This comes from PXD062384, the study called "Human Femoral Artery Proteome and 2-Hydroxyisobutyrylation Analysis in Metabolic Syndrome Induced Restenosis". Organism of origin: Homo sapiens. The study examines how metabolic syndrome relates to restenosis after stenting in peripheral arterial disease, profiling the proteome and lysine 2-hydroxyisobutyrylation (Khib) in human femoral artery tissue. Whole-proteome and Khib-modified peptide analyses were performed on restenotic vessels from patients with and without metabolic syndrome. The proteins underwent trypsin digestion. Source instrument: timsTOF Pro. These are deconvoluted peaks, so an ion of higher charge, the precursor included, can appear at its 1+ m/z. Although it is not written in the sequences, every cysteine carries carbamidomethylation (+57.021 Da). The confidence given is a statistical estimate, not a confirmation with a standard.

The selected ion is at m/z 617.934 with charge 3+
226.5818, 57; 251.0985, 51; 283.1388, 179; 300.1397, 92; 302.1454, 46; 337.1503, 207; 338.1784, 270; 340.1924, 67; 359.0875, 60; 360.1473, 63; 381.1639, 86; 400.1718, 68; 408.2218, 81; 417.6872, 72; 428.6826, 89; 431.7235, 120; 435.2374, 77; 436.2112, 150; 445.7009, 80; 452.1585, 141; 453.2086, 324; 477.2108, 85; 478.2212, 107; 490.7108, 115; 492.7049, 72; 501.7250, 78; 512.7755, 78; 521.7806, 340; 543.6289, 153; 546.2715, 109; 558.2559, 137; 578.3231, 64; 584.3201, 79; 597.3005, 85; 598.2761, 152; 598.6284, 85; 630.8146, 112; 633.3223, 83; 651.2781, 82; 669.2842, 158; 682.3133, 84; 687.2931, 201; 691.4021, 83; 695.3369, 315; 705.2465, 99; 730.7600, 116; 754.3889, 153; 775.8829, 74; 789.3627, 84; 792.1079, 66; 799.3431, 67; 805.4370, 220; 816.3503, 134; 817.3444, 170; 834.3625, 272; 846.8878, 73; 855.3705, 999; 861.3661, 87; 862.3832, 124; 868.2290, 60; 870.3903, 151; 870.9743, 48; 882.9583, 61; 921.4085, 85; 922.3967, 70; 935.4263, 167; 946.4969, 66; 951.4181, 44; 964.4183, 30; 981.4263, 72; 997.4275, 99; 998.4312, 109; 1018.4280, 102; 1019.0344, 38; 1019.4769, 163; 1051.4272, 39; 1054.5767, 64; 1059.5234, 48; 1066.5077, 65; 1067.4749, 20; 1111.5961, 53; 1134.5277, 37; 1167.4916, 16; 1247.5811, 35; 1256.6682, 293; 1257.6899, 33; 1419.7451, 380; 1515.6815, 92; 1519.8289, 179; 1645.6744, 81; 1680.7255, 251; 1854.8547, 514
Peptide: EDKDAQFYCELN[+0.9840]YR [0.90]
Mods: deamidation on N12
Share of listed intensity explained: 28%
Backbone bonds with an ion: 6 of 13
Source protein: Cell surface glycoprotein MUC18 (MCAM, P43121)
Location: 215-228
Organism: Homo sapiens
Neutral mass: 1850.780 Da
Order taken from the database: E1-Q6, E10-L11, Y13-R14
Identified fragments: 338.18 y2 | 417.69 b7^2 | 453.21 y3 | 669.28 b6-H2O | 687.29 b6 | 695.34 y5 | 816.35 b7-H2O | 817.34 b7-NH3 | 834.36 b7 | 855.37 y6 | 997.43 b8 | 998.43 b8 13C | 1018.43 y7